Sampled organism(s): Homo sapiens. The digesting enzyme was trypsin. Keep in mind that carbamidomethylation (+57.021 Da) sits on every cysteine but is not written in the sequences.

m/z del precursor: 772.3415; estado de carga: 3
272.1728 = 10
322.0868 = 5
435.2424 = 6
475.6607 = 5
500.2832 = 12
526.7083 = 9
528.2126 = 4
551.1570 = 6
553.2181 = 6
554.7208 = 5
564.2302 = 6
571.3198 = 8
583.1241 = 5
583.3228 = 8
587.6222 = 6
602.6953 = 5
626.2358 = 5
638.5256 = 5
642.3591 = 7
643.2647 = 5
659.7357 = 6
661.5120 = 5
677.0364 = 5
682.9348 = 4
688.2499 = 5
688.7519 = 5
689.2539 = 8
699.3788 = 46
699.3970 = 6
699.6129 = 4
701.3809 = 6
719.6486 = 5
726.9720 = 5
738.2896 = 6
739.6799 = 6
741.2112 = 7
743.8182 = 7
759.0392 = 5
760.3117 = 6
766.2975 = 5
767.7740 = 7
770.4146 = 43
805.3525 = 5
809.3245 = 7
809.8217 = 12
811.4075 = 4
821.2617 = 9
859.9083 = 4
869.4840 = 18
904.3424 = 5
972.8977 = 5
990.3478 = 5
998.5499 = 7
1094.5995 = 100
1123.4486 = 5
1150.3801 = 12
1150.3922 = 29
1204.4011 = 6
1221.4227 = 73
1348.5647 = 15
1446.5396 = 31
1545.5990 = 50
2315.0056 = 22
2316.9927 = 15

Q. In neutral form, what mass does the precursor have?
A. Using (m/z − 1.00728) × 3, the mass is 2314.003 Da.

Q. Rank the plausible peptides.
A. EMAHGS[Phospho]QEAEAPGAVAGAAEVPR
How sure: 99%
Other candidates: none

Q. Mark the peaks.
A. 272.1728 y2, 435.2424 y9++, 475.6607 b8++, 500.2832 y4, 526.7083 b10-H3PO4++, 571.3198 y5, 583.3228 y13++, 602.6953 b11-NH3++, 642.3591 y6, 659.7357 b12++, 688.2499 b13++, 688.7519 b13++ iso1, 689.2539 b13++ iso2, 699.3788 y7, 739.6799 prec-H3PO4+++, 770.4146 y8, 821.2617 b7, 869.4840 y9, 972.8977 b20++, 1094.5995 y12, 1123.4486 b11-H3PO4, 1150.3922 b10, 1204.4011 b11-NH3, 1221.4227 b11, 1348.5647 b14-H3PO4, 1446.5396 b14, 1545.5990 b15, 2315.0056 prec